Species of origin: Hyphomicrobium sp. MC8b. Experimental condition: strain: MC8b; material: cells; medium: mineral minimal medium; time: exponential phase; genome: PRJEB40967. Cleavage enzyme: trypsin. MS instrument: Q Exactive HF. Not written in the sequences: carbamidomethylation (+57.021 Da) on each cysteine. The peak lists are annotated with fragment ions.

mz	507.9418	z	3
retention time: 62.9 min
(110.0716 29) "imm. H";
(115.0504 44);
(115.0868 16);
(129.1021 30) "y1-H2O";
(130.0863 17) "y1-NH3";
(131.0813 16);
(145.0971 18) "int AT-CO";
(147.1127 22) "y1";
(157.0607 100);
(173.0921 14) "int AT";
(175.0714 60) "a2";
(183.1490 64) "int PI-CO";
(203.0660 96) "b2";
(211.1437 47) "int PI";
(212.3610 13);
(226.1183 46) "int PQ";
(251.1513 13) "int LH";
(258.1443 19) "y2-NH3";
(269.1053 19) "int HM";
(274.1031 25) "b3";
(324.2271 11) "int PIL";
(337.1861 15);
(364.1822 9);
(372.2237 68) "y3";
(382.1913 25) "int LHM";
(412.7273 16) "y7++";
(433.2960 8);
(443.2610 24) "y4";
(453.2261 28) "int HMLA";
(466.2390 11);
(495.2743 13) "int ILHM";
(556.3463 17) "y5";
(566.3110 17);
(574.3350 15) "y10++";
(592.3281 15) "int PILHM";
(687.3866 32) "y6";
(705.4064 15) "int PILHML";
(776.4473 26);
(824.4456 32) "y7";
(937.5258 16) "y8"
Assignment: SDATPILHMLAPQK
Match probability: 99%
PTMs: none | Chemical formula: C67H112N18O20S | Calculated mass: 1520.8021 Da | Mass error: +1.0 ppm | Share of listed intensity explained: 75% | Bonds covered: 10 of 13 | From protein: Methylene-tetrahydromethanopterin dehydrogenase (SAMN04488557_3875, A0A1I7NW95) | Residues: 2-15 | Order taken from the database: S1-D2, P5-I6, P12-Q13